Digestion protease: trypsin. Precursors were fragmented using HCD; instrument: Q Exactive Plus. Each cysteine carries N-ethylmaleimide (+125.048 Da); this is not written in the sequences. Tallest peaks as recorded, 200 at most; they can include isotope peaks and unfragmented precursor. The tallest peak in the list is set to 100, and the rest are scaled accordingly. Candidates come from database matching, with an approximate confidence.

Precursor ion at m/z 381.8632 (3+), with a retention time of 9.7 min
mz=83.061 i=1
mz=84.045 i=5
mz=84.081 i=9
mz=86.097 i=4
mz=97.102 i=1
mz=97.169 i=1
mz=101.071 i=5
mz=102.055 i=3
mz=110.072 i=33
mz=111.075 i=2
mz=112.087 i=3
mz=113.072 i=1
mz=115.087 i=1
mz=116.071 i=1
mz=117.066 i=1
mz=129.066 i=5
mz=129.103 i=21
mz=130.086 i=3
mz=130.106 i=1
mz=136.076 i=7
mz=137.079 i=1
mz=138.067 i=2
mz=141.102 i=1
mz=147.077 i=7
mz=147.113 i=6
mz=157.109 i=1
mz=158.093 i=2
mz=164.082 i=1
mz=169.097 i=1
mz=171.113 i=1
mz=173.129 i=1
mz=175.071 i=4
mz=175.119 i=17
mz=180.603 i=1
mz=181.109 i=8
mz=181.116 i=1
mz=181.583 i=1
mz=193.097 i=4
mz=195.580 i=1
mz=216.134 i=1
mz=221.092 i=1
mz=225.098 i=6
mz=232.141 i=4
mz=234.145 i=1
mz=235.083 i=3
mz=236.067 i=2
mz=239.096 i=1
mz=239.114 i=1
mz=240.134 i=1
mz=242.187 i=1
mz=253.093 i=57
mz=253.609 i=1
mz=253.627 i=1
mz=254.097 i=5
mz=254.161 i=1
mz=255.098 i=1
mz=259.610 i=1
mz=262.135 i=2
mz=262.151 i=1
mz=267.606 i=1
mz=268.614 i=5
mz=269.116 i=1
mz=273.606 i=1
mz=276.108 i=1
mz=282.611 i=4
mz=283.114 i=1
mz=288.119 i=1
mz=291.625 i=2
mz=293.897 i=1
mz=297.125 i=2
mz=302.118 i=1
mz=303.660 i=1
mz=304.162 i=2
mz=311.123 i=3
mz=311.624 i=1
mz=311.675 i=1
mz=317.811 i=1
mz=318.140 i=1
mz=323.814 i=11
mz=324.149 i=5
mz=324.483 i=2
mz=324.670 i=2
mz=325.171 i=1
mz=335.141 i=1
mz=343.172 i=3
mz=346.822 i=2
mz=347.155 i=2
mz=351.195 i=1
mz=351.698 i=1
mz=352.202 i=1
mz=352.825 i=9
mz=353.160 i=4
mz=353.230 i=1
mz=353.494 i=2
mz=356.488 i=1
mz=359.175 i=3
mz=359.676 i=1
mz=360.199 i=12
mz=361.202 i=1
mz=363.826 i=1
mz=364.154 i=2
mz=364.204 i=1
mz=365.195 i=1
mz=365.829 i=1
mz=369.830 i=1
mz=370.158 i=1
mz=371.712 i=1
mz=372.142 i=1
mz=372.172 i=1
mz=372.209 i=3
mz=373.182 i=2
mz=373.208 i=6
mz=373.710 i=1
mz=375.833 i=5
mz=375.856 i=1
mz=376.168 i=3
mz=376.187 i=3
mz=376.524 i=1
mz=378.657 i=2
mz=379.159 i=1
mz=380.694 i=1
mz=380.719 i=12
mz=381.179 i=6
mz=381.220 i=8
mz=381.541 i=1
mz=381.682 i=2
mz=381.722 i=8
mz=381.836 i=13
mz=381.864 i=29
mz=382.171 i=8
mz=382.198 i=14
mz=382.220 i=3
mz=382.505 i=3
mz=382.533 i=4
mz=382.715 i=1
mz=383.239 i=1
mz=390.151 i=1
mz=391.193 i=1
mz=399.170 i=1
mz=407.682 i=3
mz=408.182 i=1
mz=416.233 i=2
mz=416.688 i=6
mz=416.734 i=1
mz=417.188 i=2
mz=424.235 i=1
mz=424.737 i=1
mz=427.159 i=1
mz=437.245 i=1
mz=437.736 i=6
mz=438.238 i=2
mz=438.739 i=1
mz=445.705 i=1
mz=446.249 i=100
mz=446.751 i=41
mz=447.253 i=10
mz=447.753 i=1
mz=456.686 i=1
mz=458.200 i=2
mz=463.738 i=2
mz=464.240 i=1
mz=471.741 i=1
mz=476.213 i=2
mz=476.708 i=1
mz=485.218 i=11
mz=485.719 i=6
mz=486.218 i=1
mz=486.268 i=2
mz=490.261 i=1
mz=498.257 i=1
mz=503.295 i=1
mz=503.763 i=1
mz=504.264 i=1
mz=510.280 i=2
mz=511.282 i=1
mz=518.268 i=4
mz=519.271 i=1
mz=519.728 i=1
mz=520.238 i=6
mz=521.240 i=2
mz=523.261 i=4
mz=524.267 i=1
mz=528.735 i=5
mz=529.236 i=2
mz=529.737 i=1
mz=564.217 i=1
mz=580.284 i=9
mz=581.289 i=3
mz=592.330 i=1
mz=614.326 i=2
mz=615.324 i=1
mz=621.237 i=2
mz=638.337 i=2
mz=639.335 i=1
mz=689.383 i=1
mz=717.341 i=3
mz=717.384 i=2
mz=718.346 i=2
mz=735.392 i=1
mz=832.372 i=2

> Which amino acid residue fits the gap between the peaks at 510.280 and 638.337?
gap=128.057; residue=glutamine (Q); residue mass=128.059

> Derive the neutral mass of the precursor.
Mass (neutral) 1142.568 Da, computed as (m/z − 1.00728) × 3.

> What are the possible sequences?
HDPRQPTHR [90%]

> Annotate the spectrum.
m/z 175.119: y1
m/z 510.280: y4
m/z 638.337: y5
m/z 446.249: y7^2
m/z 503.763: y8^2
m/z 253.093: b2
m/z 253.627: b4^2
m/z 157.109: y1-H2O
m/z 158.093: y1-NH3
m/z 437.245: y7-H2O^2
m/z 437.736: y7-NH3^2
m/z 235.083: b2-H2O
m/z 225.098: a2
m/z 375.856: prec-H2O^3
m/z 376.187: prec-NH3^3
m/z 381.864: prec^3
m/z 239.114: int TH
m/z 254.161: int PR
m/z 382.220: int PRQ
m/z 717.384: int PRQPTH
m/z 84.045: Q-NH3 immonium
m/z 101.071: Q immonium
m/z 110.072: H immonium
m/z 112.087: R-NH3 immonium
m/z 111.075: H immonium 13C
m/z 254.097: b2 13C
m/z 255.098: b2 13C2
m/z 376.524: prec-NH3^3 13C
m/z 382.198: prec^3 13C
m/z 382.533: prec^3 13C2
m/z 438.238: y7-NH3^2 13C
m/z 438.739: y7-NH3^2 13C2
m/z 446.751: y7^2 13C
m/z 447.253: y7^2 13C2
m/z 447.753: y7^2 13C3
m/z 504.264: y8^2 13C
m/z 511.282: y4 13C
m/z 639.335: y5 13C

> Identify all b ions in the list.
b2 and b4.

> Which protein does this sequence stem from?
Ribosome assembly protein 1 (CG10162, Q9VV61), residues 510 to 518; it is shared, with other genes numbering 1.

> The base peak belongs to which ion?
Ion y7^2 is the peak at m/z 446.249: the last 7 residues (PRQPTHR), charge 2+.